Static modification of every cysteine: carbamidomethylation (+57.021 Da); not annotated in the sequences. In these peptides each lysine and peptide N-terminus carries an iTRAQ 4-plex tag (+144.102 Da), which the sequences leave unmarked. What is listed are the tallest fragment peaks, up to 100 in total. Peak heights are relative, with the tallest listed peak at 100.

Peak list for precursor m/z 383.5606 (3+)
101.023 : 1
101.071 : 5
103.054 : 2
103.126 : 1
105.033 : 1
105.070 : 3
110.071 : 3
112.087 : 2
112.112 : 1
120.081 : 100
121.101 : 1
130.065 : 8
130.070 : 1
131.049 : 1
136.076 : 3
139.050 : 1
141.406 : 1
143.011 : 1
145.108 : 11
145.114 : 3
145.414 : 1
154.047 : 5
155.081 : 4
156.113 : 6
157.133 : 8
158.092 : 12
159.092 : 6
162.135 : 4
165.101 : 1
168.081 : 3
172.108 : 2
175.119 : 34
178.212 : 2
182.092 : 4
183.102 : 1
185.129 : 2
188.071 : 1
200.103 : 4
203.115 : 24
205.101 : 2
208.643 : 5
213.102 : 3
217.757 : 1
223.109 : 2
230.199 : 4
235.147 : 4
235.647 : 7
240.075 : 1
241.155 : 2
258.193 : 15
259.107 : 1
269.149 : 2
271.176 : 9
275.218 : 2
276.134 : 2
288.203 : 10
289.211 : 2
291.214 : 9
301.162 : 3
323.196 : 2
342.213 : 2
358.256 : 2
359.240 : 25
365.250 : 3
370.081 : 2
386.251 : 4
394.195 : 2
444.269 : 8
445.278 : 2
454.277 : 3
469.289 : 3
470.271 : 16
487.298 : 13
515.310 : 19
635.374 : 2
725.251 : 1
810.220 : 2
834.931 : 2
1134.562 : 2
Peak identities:
ion	m/z
y1 +R	175.119
y2 +L	288.203
y3 +A	359.240
y4 +Q	487.298
b1 +L	258.193
b2 +W	444.269
b3 +A	515.310
y1-NH3	158.092
y2-NH3	271.176
y3-NH3	342.213
y4-H2O	469.289
y4-NH3	470.271
a1	230.199
int. AL-CO	157.133
int. QA-CO	172.108
int. AL	185.129
int. QA	200.103
int. FQ	276.134
Q immonium	101.071
R-NH3 immonium	112.087
F immonium	120.081
W immonium	159.092
cleaved tag	145.108
Peptide: LWAFQALR (99%)
Elemental formula: C53[13C]3H85N14[15N]O11 | Theoretical neutral mass: 1147.6624 Da | Explained intensity: 65% | Bonds covered: 7 of 7 | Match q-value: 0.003 | Protein match: GDH/6PGL endoplasmic bifunctional protein (H6pd, Q8CFX1) | Position in protein: 291-298 | Species: Mus musculus | Measured neutral mass: 1147.660 Da | Stretches of unproven order: none

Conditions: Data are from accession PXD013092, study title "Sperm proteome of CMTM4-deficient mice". In terms of species, the sample is from Mus musculus. Sample details: material: sperm; itraq mix: Cmtm4 knockout and wild type. Proteins were digested with trypsin. The instrument used was Q Exactive.